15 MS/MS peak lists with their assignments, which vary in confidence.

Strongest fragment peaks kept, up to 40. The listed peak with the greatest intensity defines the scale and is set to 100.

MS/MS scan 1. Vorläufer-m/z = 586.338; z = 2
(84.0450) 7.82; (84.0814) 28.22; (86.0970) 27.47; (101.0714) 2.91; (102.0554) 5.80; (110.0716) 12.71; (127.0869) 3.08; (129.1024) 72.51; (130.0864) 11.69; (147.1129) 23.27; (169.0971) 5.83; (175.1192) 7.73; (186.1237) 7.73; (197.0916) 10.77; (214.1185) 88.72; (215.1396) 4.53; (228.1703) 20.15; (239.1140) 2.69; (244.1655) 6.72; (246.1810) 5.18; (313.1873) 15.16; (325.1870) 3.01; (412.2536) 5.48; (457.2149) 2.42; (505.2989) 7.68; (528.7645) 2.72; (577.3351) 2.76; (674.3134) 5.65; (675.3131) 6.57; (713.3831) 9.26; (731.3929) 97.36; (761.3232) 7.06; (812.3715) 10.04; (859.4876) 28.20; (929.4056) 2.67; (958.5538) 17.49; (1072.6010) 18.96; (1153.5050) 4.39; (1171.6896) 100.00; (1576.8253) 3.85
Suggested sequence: no peptide assigned

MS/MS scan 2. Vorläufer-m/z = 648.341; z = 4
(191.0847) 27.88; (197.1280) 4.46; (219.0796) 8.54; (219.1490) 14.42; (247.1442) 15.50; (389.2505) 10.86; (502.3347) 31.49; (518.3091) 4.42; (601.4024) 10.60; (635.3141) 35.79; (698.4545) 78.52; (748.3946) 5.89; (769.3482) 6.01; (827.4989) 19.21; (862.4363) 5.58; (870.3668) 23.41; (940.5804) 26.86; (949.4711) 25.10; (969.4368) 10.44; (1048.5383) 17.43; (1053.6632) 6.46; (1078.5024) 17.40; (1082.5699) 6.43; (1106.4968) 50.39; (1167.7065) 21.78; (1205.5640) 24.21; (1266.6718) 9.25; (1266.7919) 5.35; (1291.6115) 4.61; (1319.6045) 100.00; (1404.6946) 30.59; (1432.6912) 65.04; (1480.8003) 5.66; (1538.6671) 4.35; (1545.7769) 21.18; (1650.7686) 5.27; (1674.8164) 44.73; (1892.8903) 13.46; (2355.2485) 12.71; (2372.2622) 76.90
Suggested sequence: SMPGNTNRDDVHVNILEPVIITR [0.90]
Formula: C110H184N34O36S; Residues the ladder does not order: S1-M2, P3-V13, I21-R23
Peak assignments:
(191.0847) 27.88 (a2); (197.1280) 4.46 (unknown); (219.0796) 8.54 (b2); (219.1490) 14.42 (unknown); (247.1442) 15.50 (unknown); (389.2505) 10.86 (y3); (502.3347) 31.49 (y4); (518.3091) 4.42 (unknown); (601.4024) 10.60 (y5); (635.3141) 35.79 (unknown); (698.4545) 78.52 (y6); (748.3946) 5.89 (unknown); (769.3482) 6.01 (b14^2); (827.4989) 19.21 (y7); (862.4363) 5.58 (unknown); (870.3668) 23.41 (unknown); (940.5804) 26.86 (y8); (949.4711) 25.10 (unknown); (969.4368) 10.44 (unknown); (1048.5383) 17.43 (unknown); (1053.6632) 6.46 (y9); (1078.5024) 17.40 (unknown); (1082.5699) 6.43 (unknown); (1106.4968) 50.39 (unknown); (1167.7065) 21.78 (y10); (1205.5640) 24.21 (unknown); (1266.6718) 9.25 (unknown); (1266.7919) 5.35 (unknown); (1291.6115) 4.61 (unknown); (1319.6045) 100.00 (unknown); (1404.6946) 30.59 (unknown); (1432.6912) 65.04 (unknown); (1480.8003) 5.66 (unknown); (1538.6671) 4.35 (unknown); (1545.7769) 21.18 (unknown); (1650.7686) 5.27 (b15); (1674.8164) 44.73 (unknown); (1892.8903) 13.46 (b17); (2355.2485) 12.71 (y21-NH3); (2372.2622) 76.90 (y21)

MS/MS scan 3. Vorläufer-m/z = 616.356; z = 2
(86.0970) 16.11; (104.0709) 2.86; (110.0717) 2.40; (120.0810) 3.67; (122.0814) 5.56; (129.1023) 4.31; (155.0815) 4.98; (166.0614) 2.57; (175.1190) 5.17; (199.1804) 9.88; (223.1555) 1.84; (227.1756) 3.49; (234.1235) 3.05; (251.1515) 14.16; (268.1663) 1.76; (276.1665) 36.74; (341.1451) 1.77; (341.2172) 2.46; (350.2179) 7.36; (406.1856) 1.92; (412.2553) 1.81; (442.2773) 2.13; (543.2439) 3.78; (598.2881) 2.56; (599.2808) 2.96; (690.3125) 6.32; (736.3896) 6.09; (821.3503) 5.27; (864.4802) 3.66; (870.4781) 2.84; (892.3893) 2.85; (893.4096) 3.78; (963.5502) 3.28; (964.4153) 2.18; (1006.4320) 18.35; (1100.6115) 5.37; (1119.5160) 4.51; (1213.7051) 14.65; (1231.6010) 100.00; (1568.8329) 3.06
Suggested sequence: no peptide assigned

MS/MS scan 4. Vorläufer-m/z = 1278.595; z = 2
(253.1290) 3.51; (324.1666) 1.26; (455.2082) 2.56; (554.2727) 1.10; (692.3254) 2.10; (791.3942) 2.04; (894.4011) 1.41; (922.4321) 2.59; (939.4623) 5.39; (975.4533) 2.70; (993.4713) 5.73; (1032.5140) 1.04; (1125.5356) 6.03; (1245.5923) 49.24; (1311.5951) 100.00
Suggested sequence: not identified

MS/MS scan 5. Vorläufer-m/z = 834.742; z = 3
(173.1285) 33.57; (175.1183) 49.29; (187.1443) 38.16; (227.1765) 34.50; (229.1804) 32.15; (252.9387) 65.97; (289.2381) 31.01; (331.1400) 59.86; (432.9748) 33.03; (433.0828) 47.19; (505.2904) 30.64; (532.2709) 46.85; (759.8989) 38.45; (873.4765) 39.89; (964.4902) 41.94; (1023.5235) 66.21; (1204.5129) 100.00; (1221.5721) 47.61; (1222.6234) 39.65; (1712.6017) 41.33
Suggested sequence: unassigned

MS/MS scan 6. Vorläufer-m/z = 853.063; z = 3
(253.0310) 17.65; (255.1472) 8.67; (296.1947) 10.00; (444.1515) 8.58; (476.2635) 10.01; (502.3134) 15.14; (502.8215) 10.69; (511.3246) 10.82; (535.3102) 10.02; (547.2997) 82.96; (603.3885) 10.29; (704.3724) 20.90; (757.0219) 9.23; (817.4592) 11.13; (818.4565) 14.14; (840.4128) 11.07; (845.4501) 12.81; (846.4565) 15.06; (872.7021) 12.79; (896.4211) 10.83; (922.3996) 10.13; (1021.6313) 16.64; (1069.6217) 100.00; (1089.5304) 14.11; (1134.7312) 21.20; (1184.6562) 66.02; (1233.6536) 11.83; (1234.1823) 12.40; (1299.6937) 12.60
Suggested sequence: C(cam)DPAPFYLFDEIDQALDPQFR [0.60] or something else [0.40]
Peak assignments:
(253.0310) 17.65 (unknown); (255.1472) 8.67 (unknown); (296.1947) 10.00 (unknown); (444.1515) 8.58 (b4); (476.2635) 10.01 (unknown); (502.3134) 15.14 (unknown); (502.8215) 10.69 (unknown); (511.3246) 10.82 (unknown); (535.3102) 10.02 (unknown); (547.2997) 82.96 (y4); (603.3885) 10.29 (unknown); (704.3724) 20.90 (unknown); (757.0219) 9.23 (unknown); (817.4592) 11.13 (unknown); (818.4565) 14.14 (unknown); (840.4128) 11.07 (unknown); (845.4501) 12.81 (unknown); (846.4565) 15.06 (y7); (872.7021) 12.79 (unknown); (896.4211) 10.83 (unknown); (922.3996) 10.13 (unknown); (1021.6313) 16.64 (unknown); (1069.6217) 100.00 (unknown); (1089.5304) 14.11 (y9); (1134.7312) 21.20 (unknown); (1184.6562) 66.02 (unknown); (1233.6536) 11.83 (unknown); (1234.1823) 12.40 (unknown); (1299.6937) 12.60 (unknown)

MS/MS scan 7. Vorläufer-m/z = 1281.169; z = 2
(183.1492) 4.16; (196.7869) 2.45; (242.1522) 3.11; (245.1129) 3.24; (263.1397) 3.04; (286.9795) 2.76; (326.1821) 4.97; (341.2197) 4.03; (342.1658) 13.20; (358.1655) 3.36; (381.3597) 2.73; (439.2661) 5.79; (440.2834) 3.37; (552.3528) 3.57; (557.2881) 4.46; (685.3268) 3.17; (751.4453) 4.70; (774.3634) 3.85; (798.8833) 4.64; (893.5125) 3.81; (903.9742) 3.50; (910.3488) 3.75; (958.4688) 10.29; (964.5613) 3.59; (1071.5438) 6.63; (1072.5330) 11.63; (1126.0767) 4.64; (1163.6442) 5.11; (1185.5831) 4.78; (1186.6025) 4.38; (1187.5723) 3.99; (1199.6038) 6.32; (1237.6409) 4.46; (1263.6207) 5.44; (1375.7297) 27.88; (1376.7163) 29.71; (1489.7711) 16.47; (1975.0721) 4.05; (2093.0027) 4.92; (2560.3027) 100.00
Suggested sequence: unknown

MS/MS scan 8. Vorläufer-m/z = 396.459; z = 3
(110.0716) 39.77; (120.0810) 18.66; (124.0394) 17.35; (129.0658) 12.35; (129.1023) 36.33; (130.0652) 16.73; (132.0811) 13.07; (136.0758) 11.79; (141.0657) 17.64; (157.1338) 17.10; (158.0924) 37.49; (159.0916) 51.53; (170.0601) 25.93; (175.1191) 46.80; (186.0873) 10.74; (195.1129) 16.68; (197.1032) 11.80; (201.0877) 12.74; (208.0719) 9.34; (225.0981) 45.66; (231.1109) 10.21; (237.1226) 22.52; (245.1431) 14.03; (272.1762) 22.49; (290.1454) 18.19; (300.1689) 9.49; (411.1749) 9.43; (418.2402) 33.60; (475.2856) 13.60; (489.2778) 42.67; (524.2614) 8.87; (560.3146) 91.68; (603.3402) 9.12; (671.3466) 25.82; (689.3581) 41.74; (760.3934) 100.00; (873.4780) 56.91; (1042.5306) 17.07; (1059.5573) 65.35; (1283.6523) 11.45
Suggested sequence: none found

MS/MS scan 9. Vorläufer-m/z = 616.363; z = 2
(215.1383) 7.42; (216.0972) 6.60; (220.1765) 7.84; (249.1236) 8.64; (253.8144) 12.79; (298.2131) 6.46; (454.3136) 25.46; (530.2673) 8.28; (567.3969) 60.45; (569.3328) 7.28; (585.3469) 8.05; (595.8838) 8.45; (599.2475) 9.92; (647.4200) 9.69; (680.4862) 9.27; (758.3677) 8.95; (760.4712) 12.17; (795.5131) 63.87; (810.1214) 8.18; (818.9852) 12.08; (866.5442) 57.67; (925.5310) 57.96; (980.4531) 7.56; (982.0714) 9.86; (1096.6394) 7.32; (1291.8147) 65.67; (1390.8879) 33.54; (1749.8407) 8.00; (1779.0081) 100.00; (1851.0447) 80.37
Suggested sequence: none found

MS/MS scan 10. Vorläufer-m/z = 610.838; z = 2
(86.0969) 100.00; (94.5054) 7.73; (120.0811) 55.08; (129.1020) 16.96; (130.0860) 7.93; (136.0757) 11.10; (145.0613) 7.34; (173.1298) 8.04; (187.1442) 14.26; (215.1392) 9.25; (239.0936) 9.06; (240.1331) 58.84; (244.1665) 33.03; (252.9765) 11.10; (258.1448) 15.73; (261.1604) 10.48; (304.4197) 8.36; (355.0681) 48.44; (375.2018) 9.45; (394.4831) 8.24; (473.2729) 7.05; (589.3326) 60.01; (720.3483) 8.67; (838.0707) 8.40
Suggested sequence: no confident match

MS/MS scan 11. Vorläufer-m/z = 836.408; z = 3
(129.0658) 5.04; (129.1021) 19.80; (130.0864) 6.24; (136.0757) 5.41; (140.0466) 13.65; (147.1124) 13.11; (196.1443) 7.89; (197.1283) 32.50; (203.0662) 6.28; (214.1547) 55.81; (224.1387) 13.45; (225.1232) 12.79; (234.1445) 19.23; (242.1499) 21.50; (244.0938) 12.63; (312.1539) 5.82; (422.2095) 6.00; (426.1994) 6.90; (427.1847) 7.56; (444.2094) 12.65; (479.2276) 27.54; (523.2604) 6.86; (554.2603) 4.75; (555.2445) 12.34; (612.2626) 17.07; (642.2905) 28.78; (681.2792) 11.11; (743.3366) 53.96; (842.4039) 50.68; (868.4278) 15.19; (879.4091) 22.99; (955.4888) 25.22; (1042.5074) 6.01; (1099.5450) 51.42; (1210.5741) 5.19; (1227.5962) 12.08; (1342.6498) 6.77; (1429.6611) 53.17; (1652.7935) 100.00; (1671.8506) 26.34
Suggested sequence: unassigned

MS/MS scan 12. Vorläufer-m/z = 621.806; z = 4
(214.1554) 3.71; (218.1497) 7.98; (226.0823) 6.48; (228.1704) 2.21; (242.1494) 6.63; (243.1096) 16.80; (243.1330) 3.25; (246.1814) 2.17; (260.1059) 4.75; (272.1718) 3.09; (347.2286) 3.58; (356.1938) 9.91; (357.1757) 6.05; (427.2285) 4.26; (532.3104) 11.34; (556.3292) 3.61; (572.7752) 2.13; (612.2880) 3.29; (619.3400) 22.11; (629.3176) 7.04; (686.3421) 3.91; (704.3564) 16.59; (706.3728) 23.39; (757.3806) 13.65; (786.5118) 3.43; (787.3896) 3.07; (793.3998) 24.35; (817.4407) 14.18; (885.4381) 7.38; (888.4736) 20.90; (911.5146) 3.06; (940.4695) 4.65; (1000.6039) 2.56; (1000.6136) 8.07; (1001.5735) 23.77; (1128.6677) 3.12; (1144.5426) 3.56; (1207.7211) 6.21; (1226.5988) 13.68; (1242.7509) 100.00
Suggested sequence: unknown

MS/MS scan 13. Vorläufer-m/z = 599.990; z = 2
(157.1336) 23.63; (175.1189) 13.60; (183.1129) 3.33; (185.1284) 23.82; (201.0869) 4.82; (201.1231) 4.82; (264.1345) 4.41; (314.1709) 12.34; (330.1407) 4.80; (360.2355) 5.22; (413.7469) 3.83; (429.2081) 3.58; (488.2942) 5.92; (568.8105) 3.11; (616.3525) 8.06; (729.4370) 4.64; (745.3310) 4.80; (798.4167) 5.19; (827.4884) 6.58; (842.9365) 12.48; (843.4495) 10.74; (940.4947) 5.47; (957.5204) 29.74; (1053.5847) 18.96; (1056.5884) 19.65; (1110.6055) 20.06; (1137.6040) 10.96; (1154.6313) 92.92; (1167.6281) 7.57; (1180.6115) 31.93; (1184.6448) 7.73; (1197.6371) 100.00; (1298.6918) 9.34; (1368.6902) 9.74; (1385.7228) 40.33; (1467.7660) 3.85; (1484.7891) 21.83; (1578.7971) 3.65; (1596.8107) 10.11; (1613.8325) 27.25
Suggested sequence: unidentified

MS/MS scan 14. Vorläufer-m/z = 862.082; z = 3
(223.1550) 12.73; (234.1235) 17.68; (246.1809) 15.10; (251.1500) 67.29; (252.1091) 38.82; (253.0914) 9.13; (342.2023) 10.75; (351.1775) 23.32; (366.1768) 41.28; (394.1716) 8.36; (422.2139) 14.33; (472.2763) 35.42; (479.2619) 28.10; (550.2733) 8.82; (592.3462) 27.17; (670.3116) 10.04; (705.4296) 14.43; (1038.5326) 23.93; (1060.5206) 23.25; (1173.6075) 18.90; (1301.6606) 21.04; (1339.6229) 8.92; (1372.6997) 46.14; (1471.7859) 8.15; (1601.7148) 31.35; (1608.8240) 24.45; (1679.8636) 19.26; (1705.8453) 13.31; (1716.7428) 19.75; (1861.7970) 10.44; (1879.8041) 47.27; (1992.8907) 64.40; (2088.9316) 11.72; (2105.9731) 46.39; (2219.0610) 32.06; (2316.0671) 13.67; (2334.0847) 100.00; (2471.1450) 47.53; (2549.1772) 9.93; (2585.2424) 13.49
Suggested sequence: not identified

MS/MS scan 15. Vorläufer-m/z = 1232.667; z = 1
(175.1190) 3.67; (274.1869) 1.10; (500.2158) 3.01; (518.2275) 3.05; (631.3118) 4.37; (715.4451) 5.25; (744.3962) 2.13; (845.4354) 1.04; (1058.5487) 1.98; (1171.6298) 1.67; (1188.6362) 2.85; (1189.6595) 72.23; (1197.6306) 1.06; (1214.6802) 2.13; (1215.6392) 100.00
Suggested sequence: M(ox)SSVPIINISR [0.90]
Formula: C52H93N15O17S; Residues the ladder does not order: M1-P5, N8-S10
Peak assignments:
(175.1190) 3.67 (y1); (274.1869) 1.10 (unknown); (500.2158) 3.01 (b5-H2O); (518.2275) 3.05 (b5); (631.3118) 4.37 (b6); (715.4451) 5.25 (y6); (744.3962) 2.13 (b7); (845.4354) 1.04 (unknown); (1058.5487) 1.98 (b10); (1171.6298) 1.67 (unknown); (1188.6362) 2.85 (unknown); (1189.6595) 72.23 (unknown); (1197.6306) 1.06 (unknown); (1214.6802) 2.13 (unknown); (1215.6392) 100.00 (precursor-NH3)

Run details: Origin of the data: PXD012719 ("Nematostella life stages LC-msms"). This one is from Nematostella vectensis. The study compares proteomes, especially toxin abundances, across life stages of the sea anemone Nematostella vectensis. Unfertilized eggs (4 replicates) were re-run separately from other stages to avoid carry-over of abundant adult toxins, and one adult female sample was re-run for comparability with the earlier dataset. Digest: trypsin. Instrument of acquisition: Q Exactive. Fragment m/z values are singly charged equivalents where a charge could be assigned, and as recorded otherwise.